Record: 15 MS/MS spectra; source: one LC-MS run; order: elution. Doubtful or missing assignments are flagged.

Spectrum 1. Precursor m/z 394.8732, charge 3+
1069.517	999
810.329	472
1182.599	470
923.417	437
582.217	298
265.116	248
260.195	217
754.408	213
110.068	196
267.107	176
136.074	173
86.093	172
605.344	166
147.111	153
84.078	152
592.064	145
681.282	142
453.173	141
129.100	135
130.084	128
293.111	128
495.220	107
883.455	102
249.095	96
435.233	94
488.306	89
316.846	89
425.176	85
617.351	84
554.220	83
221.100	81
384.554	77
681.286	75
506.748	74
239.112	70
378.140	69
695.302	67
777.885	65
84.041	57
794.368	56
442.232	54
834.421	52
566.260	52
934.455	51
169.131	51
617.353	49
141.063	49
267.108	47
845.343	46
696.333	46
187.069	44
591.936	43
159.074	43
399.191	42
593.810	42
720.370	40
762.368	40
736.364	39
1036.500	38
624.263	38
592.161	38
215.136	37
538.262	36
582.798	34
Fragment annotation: 130.08: y1-NH3; 147.11: y1; 260.20: y2; 442.23: y7^2; 453.17: internal GEEH; 488.31: y4; 495.22: internal EHEV; 506.75: y8^2; 538.26: a5; 566.26: b5; 617.35: y5; 695.30: b6; 754.41: y6; 794.37: b7; 883.46: y7; 923.42: b8; 1036.50: b9; 1069.52: y9; 1182.60: precursor
Candidate sequences:
- IGEEHEVEIK, 99%
Molecular formula: C51H83N13O19
Cleavages seen: 9 of 9
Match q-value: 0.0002
Organism: Cuniculiplasma divulgatum
Observed mass: 1181.598 Da
Order not fixed by the main ion series: none

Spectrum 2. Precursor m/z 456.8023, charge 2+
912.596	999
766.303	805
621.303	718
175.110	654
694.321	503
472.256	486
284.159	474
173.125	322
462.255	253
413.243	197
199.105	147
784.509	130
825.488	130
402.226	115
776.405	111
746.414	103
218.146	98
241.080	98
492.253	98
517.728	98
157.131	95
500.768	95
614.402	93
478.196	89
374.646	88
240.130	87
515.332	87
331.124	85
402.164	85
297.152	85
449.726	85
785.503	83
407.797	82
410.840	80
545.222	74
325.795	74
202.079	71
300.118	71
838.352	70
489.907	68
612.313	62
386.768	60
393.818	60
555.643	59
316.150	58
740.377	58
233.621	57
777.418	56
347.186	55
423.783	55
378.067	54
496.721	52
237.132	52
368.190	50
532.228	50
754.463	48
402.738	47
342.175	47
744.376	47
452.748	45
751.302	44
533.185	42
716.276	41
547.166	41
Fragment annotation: 515.33: y5; 614.40: y6; 784.51: y8; 912.60: precursor
Candidate sequences:
- KGIVLVGAR, 90%
Molecular formula: C41H77N13O10
Cleavages seen: 3 of 8
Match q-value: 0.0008
Organism: Cuniculiplasma divulgatum
Observed mass: 911.590 Da
Order not fixed by the main ion series: G2-I3, L5-R9

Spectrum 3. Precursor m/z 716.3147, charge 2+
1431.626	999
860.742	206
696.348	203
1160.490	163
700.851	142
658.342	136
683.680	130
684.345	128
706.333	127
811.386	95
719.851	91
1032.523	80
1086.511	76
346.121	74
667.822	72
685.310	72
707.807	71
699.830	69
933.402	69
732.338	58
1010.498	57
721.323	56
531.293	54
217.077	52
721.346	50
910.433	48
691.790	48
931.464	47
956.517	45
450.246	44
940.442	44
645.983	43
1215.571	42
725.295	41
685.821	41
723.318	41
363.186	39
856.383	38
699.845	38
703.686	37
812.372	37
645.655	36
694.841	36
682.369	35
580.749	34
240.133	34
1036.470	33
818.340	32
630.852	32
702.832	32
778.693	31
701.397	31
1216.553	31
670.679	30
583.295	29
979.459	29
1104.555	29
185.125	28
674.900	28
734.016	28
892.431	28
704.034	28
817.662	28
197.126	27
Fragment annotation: 346.12: b3; 363.19: y3; 706.33: y6-H2O; 707.81: precursor-NH3^2; 811.39: y7; 1086.51: y9; 1215.57: y10; 1431.63: precursor
Candidate sequences:
- SEEFQSFDVSEK, 90%
Molecular formula: C62H90N14O25
Cleavages seen: 4 of 11
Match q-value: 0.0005
Observed mass: 1430.615 Da
Order not fixed by the main ion series: S1-E2, F4-Q5, S6-V9, S10-K12

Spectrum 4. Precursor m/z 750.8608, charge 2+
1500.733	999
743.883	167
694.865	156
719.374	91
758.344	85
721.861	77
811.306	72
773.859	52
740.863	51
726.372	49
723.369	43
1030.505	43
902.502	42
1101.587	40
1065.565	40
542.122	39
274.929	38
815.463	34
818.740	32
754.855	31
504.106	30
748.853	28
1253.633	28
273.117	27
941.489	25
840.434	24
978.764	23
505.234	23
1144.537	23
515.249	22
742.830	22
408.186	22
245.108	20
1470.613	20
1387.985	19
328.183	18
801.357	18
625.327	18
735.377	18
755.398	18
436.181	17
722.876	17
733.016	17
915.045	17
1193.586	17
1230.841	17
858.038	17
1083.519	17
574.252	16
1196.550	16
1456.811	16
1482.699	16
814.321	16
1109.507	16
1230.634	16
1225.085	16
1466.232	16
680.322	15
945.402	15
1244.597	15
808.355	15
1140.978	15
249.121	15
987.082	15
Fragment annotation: 245.11: y2-NH3; 273.12: b3; 408.19: a4; 436.18: b4; 815.46: y8; 902.50: y9; 1065.57: y10; 1109.51: b11-NH3; 1500.73: precursor
Candidate sequences:
- TGNYYSGVNAVIDK, 90%
Molecular formula: C66H101N17O23
Cleavages seen: 4 of 13
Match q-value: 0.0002
Organism: Cuniculiplasma divulgatum
Observed mass: 1499.707 Da
Order not fixed by the main ion series: T1-N3, G7-K14

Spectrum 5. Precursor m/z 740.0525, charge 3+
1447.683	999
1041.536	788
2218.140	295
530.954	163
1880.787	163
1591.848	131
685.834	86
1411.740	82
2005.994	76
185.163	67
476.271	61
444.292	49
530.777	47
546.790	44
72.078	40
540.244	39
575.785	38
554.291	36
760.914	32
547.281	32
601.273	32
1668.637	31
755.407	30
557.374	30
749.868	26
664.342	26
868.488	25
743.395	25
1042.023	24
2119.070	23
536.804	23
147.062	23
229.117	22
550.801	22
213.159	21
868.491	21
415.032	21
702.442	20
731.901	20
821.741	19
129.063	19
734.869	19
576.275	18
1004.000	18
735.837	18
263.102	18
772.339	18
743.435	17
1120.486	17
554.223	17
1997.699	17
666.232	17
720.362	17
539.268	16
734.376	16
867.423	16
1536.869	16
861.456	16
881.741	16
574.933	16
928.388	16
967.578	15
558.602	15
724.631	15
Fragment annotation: 185.16: a2; 213.16: b2; 734.38: precursor-NH3^3; 755.41: y7; 868.49: y8; 1120.49: b10-H2O; 2005.99: y18; 2119.07: y19; 2218.14: precursor
Candidate sequences:
- VLSENNHENTLVISDVGLHK, 60%
Observed mass: 2217.136 Da

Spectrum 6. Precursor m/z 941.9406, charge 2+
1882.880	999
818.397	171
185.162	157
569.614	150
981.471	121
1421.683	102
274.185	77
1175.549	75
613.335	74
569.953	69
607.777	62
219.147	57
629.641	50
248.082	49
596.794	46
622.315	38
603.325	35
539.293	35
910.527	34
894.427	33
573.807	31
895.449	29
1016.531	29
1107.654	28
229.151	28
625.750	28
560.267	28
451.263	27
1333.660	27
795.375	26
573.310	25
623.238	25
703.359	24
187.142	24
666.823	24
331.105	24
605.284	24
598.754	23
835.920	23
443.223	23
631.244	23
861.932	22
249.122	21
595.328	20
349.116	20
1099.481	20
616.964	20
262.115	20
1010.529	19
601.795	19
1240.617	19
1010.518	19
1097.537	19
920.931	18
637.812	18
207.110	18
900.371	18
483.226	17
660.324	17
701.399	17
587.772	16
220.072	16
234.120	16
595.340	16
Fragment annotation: 220.07: a2; 331.11: b3-H2O; 349.12: b3; 451.26: y3; 601.80: b11^2; 637.81: y11^2; 795.38: y6; 818.40: y14^2; 861.93: y15^2; 894.43: y7; 981.47: y8; 1175.55: y10; 1421.68: y12; 1882.88: precursor
Candidate sequences:
- C(cam)STIFVGHSVNDDYIR, 99%
Molecular formula: C81H123N23O27S
Cleavages seen: 11 of 15
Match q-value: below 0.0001
Organism: Cuniculiplasma divulgatum
Observed mass: 1881.867 Da
Order not fixed by the main ion series: G7-H8, Y14-R16

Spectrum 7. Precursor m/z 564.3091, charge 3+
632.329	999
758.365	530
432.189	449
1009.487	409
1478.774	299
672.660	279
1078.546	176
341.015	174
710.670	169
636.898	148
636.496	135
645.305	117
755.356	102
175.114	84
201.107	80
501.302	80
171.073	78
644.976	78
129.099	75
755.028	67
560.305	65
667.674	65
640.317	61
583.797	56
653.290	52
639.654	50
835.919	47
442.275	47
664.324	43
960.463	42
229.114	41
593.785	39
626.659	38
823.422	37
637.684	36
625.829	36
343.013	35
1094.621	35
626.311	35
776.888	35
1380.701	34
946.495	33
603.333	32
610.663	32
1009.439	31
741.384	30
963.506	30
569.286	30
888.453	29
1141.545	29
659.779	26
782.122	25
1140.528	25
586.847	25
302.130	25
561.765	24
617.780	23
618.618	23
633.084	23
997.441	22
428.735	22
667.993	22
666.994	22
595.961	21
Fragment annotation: 569.29: y9^2; 625.83: y10^2; 1009.49: y8; 1478.77: y12
Candidate sequences:
- VLVEIKPNYTIMDR, 90%
Molecular formula: C76H127N19O22S
Cleavages seen: 4 of 13
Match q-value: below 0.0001
Observed mass: 1689.905 Da
Order not fixed by the main ion series: V1-L2, V3-E4, P7-R14

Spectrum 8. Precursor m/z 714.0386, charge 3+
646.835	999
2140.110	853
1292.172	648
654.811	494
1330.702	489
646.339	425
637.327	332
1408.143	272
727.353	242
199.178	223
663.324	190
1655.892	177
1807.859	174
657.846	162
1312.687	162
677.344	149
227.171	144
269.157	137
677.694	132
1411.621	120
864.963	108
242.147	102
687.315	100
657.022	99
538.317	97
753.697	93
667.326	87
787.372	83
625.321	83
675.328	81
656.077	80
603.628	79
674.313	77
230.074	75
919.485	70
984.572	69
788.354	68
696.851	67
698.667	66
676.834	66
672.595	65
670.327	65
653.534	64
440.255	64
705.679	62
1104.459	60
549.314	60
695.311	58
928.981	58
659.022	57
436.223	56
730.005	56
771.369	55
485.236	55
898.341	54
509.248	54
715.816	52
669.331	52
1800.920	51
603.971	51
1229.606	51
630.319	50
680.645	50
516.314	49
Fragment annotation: 485.24: b5; 637.33: y5; 919.49: y16-NH3^2; 1655.89: y14; 2140.11: precursor
Candidate sequences:
- GDIQAGIIIHDEQLTFQNK, 60%
Observed mass: 2139.094 Da

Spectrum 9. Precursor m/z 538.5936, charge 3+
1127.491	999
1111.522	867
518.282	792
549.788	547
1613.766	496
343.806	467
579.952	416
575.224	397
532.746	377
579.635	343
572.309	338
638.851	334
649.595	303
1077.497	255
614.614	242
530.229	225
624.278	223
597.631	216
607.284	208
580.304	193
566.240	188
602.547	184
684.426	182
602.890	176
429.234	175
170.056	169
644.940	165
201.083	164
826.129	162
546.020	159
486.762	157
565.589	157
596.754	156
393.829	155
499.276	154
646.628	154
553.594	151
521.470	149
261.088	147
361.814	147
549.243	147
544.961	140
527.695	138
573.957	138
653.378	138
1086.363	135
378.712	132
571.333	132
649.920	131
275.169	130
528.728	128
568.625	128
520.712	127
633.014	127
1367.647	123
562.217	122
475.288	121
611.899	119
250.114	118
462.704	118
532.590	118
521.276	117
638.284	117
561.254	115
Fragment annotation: 521.28: y8^2; 532.59: precursor-H2O^3; 549.79: y9^2; 571.33: y4; 684.43: y5; 1613.77: precursor
Candidate sequences:
- GDDDLGGYHLIWPR, 90%
Molecular formula: C73H104N20O22
Cleavages seen: 4 of 13
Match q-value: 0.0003
Observed mass: 1612.759 Da
Order not fixed by the main ion series: G1-L5, G7-H9, I11-R14

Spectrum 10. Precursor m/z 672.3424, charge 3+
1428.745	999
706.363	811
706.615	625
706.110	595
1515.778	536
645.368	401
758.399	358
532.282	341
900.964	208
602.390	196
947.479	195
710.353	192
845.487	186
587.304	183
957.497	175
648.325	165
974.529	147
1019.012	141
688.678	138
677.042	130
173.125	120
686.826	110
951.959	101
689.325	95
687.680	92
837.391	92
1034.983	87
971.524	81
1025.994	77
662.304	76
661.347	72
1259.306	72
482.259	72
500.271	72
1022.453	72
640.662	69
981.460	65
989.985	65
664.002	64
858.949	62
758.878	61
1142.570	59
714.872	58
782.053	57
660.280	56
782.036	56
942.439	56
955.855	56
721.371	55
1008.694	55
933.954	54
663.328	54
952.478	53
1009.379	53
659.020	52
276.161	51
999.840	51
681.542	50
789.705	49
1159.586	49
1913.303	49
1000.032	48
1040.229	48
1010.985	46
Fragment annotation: 276.16: y2; 482.26: b5-H2O; 500.27: b5; 532.28: y4; 587.30: b6; 645.37: y5; 706.36: y12-NH3^2; 714.87: y12^2; 758.40: y13^2; 845.49: y7; 957.50: y8-NH3; 974.53: y8; 1428.75: y12; 1515.78: y13
Candidate sequences:
- GLESLSPDEIESLIQQTR, 90%
Molecular formula: C85H143N23O33
Cleavages seen: 7 of 17
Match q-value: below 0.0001
Organism: Cuniculiplasma divulgatum
Observed mass: 2014.005 Da
Order not fixed by the main ion series: G1-L5, P7-I10, S12-L13, T17-R18

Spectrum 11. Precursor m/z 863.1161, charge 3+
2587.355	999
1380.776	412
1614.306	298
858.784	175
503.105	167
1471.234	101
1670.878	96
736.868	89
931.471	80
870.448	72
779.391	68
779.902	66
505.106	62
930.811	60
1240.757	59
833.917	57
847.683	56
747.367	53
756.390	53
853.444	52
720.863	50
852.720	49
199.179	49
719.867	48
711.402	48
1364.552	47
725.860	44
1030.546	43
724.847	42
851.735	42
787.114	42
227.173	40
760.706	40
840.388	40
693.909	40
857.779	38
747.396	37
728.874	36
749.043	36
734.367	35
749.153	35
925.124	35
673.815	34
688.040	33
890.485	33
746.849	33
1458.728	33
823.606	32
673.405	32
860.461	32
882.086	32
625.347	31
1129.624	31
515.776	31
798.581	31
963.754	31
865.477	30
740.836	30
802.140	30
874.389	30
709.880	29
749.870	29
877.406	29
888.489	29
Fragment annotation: 515.78: y9^2; 720.86: b13-H2O^2; 747.37: y6; 779.39: b14^2; 860.46: y7; 1030.55: y9; 1129.62: y10; 1458.73: b13; 1670.88: b15; 2587.36: precursor
Candidate sequences:
- TYVTGLFHVDDPLVIGINTDELR, 60%
Observed mass: 2586.326 Da

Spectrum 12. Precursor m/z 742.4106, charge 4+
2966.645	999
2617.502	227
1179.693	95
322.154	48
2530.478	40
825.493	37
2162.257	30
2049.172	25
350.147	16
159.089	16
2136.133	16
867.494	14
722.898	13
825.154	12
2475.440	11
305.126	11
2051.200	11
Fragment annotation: 159.09: imm(W); 322.15: a2; 350.15: b2; 825.15: y22^3; 825.49: y7; 1179.69: y10; 2049.17: y18; 2162.26: y19; 2530.48: y23; 2617.50: y24; 2966.65: precursor
Candidate sequences:
- WYSGPTLLEALESLKVPEKPTNKPLR, 90%
Molecular formula: C137H220N34O39
Cleavages seen: 7 of 25
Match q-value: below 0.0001
Organism: Cuniculiplasma divulgatum
Observed mass: 2965.613 Da
Order not fixed by the main ion series: W1-Y2, P5-L7, E9-V16, P17-K19, P20-R26

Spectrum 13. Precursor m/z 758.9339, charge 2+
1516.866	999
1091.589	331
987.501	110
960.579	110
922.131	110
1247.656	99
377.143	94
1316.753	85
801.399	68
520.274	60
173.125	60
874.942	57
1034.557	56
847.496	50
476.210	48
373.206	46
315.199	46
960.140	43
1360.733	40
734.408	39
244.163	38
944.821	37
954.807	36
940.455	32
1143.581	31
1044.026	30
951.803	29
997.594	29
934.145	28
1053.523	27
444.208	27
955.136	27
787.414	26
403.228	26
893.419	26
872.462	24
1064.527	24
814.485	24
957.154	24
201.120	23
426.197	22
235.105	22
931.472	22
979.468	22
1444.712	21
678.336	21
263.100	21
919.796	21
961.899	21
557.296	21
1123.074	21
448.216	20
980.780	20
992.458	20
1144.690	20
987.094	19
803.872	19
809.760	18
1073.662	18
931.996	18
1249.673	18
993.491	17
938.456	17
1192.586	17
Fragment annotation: 201.12: b2; 373.21: y3; 426.20: b5-H2O; 444.21: b5; 520.27: y4; 557.30: b6; 734.41: y6; 847.50: y7; 960.58: y8; 997.59: b10; 1073.66: y9; 1144.69: y10; 1316.75: y12; 1516.87: precursor
Candidate sequences:
- SIGDAILLLTFPEK, 99%
Molecular formula: C71H117N15O21
Cleavages seen: 8 of 13
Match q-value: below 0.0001
Organism: Cuniculiplasma divulgatum
Observed mass: 1515.853 Da
Order not fixed by the main ion series: S1-I2, G3-D4, L9-T10, P12-K14

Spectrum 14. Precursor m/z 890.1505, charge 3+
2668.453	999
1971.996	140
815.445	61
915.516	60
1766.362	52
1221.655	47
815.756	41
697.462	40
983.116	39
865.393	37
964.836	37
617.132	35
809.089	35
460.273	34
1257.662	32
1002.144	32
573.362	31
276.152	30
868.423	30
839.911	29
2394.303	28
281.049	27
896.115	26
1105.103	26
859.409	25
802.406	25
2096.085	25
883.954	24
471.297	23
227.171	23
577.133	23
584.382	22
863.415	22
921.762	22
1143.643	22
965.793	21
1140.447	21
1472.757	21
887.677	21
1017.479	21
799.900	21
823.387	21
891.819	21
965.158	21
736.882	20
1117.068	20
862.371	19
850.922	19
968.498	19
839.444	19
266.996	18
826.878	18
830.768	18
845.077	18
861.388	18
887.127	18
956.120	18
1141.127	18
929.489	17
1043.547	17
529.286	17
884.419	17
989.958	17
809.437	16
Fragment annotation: 227.17: b2; 276.15: y2; 460.27: y4; 573.36: y5; 584.38: b5; 697.46: b6; 736.88: y13^2; 915.52: y8; 1143.64: y10; 1221.66: y22^2; 1257.66: y11; 1472.76: y13; 1972.00: y18; 2096.09: b19; 2668.45: precursor
Candidate sequences:
- IIPIFLPESSVSQNDLNDIIALEK, 90%
Molecular formula: C121H198N28O39
Cleavages seen: 10 of 23
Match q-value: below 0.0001
Organism: Cuniculiplasma divulgatum
Observed mass: 2667.430 Da
Order not fixed by the main ion series: P3-F5, P7-V11, S12-Q13, D15-L16, N17-I19, A21-L22, E23-K24

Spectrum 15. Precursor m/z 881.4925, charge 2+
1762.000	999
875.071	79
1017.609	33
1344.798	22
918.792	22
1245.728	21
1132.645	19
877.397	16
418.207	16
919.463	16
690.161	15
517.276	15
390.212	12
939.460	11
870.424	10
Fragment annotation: 390.21: a5; 418.21: b5; 517.28: b6; 1017.61: y9; 1132.65: y10; 1245.73: y11; 1344.80: y12; 1762.00: precursor
Candidate sequences:
- FGGGVVLDPVYILLSGR, 90%
Molecular formula: C83H132N20O22
Cleavages seen: 4 of 16
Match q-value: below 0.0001
Organism: Cuniculiplasma divulgatum
Observed mass: 1760.970 Da
Order not fixed by the main ion series: F1-V5, P9-R17

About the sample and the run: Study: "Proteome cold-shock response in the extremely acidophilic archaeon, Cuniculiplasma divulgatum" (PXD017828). The biological source of the sample is Cuniculiplasma divulgatum. Cells bead-beaten in ammonium bicarbonate with protease inhibitors; RapiGest denaturation, DTT/iodoacetamide, overnight trypsin digestion; glycophosphorylase B standard spiked; nanoACQUITY UPLC with SYNAPT G2-Si label-free quantification. Sample conditions: strain: S5 (JCM 30642T); material: cells; medium: modified DSMZ medium 88. Digestion was done with trypsin.